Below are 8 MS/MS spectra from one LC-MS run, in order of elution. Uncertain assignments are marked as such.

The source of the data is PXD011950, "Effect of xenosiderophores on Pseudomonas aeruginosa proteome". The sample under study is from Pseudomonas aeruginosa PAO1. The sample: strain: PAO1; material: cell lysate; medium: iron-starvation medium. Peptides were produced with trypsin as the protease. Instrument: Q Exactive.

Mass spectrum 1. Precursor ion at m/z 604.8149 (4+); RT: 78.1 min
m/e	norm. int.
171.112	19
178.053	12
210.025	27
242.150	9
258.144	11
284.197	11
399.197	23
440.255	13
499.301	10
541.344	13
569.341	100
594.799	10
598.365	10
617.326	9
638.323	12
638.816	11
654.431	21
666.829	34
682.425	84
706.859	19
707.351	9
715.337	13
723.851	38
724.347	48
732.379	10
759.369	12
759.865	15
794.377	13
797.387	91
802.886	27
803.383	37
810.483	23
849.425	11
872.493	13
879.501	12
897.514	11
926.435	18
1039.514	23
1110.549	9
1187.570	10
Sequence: IRDLALQSANGSNSDADRAALQK selected as M+2 (0.65); IRDLALQSAN(deam)GSNSDADRAALQK selected as M+1 (0.25)
Either deamidation, or the instrument picked a heavier isotope.
What each peak is for the first candidate:
mz,ion
242.150,internal LQ
258.144,y2-NH3
440.255,b8-H2O^2+
541.344,a5
569.341,b5
594.799,y11^2+
638.323,y12^2+
654.431,a6
666.829,y13^2+
682.425,b6
715.337,y14-NH3^2+
723.851,y14^2+
724.347,y14^2+ 13C
759.369,y15^2+
759.865,y15^2+ 13C
794.377,y16-NH3^2+
802.886,y16^2+
803.383,y16^2+ 13C
810.483,b7
872.493,y8
879.501,b8-H2O
897.514,b8

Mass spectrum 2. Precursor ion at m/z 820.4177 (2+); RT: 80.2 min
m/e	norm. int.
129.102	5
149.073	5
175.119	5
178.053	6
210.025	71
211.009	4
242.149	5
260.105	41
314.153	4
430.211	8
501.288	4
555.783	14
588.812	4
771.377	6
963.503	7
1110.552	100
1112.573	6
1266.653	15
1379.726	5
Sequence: MQIGVPLETHAGETR selected as M+1 (0.90)
PTMs: none
Calculated mass: 1637.8195 Da
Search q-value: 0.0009
What each peak is:
mz,ion
175.119,y1
242.149,internal QI
260.105,b2
430.211,b4
555.783,y10^2+
771.377,y7
1110.552,y10
1266.653,y12
1379.726,y13

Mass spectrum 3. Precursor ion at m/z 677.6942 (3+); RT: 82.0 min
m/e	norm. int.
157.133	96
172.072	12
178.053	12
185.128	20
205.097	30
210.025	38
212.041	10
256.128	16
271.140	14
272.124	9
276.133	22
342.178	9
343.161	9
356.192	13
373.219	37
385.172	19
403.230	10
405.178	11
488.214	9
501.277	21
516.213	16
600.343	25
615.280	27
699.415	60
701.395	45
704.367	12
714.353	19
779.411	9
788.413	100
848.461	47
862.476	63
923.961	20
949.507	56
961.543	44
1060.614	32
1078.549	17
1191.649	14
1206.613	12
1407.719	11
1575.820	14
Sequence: AINGVPASEMVVYPAKGQAK selected as M+1 (0.55); AIN(deam)GVPASEMVVYPAKGQAK (0.45)
Either deamidation, or the instrument picked a heavier isotope.
What each peak is for the first candidate:
mz,ion
157.133,a2
172.072,internal NG
185.128,b2
256.128,internal PAS
271.140,internal NGV
356.192,b4
385.172,internal PASE
403.230,y4
516.213,internal PASEM
615.280,internal PASEMV
699.415,y7
704.367,y13^2+
779.411,y15-H2O^2+
788.413,y15^2+
862.476,y8
961.543,y9
1060.614,y10
1191.649,y11
1407.719,y13
1575.820,y15

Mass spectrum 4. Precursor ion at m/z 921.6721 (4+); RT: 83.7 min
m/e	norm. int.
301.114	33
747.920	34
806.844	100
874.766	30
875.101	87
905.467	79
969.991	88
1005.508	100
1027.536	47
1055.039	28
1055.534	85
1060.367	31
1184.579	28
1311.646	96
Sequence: DNAEEEGEGEPASEEVAEGEEPTRIPGPSEKDGIK selected as M+2 (0.60)
What each peak is:
mz,ion
301.114,b3
747.920,y14^2+
874.766,y25^3+
875.101,y25^3+ 13C
905.467,y17^2+
969.991,y18^2+
1005.508,y19^2+
1027.536,y10
1055.039,y20^2+
1055.534,y20^2+ 13C
1060.367,b10
1311.646,y25^2+

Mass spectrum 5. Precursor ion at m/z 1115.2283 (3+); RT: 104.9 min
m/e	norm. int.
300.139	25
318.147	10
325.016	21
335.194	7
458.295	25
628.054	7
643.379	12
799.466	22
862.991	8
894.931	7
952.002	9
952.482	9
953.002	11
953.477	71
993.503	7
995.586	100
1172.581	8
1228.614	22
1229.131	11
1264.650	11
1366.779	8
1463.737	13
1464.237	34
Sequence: VSMVGNDLALDSGVGTC(cam)GKDGQSVPVGVGQPTLK selected as M+1 (0.55)
What each peak is:
mz,ion
300.139,b3-H2O
318.147,b3
458.295,y4
643.379,y6
799.466,y8
995.586,y10
1228.614,y25^2+
1366.779,y14
1463.737,y30^2+
1464.237,y30^2+ 13C

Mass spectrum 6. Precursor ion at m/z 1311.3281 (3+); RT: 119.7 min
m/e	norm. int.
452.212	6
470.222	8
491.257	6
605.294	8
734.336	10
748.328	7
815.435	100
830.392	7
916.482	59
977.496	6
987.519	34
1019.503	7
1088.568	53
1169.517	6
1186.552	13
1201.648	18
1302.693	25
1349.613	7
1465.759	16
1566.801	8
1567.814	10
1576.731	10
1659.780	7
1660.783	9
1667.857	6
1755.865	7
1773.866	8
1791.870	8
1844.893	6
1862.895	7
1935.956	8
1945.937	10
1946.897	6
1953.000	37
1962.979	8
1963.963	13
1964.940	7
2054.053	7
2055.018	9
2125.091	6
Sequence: LGMSSANSPNNLYNLTIATP(ox)TSTTYTLTATPINSQTR selected as M+1 (0.70); LGM(ox)SSANSPNNLYNLTIATPTSTTYTLTATPINSQTR selected as M+1 (0.15)
Too few site-determining ions to place the modification firmly.
What each peak is for the first candidate:
mz,ion
491.257,y4
605.294,y5
748.328,b8
815.435,y7
916.482,y8
987.519,y9
1088.568,y10
1169.517,b12-NH3
1186.552,b12
1201.648,y11
1302.693,y12
1349.613,b13
1465.759,y13
1566.801,y14
1567.814,y14 13C
1576.731,b15
1659.780,b16-H2O
1660.783,b16-H2O 13C
1667.857,y15
1844.893,b18-NH3
1945.937,b19-NH3

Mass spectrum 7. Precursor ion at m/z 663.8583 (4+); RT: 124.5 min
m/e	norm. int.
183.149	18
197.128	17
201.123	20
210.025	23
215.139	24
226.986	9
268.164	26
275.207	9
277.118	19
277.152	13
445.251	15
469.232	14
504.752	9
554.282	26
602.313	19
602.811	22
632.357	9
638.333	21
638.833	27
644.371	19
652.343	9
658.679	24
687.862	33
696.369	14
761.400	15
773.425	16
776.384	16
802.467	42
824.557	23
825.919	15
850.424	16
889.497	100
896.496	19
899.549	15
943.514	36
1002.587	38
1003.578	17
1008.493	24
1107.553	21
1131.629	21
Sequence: VPGNLN(deam)GHFVAPVAFEISGIDELKK (0.80); VPGN(deam)LNGHFVAPVAFEISGIDELKK (0.15)
Too few site-determining ions to place the modification firmly.
What each peak is for the first candidate:
mz,ion
197.128,b2
201.123,internal IS
268.164,y7^3+
275.207,y2
277.118,internal FE
445.251,y8^2+
469.232,b9^2+
554.282,b11^2+
602.811,b12^2+
632.357,y5
652.343,b13^2+
687.862,b14^2+
761.400,b15^2+
773.425,y14^2+
802.467,y7
825.919,b16^2+
889.497,y8
1002.587,y9
1107.553,b11
1131.629,y10

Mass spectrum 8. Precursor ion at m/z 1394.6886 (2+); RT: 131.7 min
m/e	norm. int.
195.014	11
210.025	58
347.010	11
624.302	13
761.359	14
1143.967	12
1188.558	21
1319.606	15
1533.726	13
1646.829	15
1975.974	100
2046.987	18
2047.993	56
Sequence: EGGVLADVAPTMLTLMGLEQPAEMTGR selected as M+1 (0.90)
PTMs: none
Calculated mass: 2786.3653 Da
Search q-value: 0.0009
What each peak is:
mz,ion
624.302,b7-H2O
761.359,y7
1188.558,y11
1319.606,y12
1533.726,y14
1646.829,y15
1975.974,y18
2046.987,y19
2047.993,y19 13C